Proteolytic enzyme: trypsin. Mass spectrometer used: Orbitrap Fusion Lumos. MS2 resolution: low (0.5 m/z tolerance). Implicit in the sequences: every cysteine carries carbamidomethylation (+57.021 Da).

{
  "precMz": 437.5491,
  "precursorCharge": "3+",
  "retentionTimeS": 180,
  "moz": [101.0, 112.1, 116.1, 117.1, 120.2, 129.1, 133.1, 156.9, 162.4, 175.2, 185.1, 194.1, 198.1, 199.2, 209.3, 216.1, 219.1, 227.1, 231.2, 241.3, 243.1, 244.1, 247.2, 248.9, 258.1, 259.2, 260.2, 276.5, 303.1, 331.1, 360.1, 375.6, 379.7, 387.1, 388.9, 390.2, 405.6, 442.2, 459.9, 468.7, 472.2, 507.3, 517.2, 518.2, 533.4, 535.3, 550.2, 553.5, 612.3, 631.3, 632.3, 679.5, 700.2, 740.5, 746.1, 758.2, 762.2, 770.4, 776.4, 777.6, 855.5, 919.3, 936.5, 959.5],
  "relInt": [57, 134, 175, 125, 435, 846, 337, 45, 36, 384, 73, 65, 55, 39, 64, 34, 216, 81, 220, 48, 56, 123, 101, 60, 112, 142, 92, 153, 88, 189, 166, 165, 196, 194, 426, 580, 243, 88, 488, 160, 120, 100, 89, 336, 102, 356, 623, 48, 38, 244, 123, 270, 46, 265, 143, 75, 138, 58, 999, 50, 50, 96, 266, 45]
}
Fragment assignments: 175.2 [y1 +R], 303.1 [y2 +K], 390.2 [y3 +S], 550.2 [y4 +C], 679.5 [y5 +E], 776.4 [y6 +P], 388.9 [y6++], 936.5 [y7 +C], 468.7 [y7++], 518.2 [y8++ +V], 535.3 [b4], 533.4 [y4-NH3], 459.9 [y7-H2O++], 258.1 [b2-H2O], 101.0 [a1], 507.3 [a4], 379.7 [b9+++ or y6-H2O++], 120.2 [imm. F], 777.6 [y6 isotope]
Match: KFVCPECSKR (very strong, 99%)
Modified residues: only the fixed ones
Molecular formula: C55H91N17O16S2
Theoretical neutral mass: 1309.6271 Da
Mass error: -1.3 ppm
Matched intensity: 50%
Backbone bonds with an ion: 8 of 9
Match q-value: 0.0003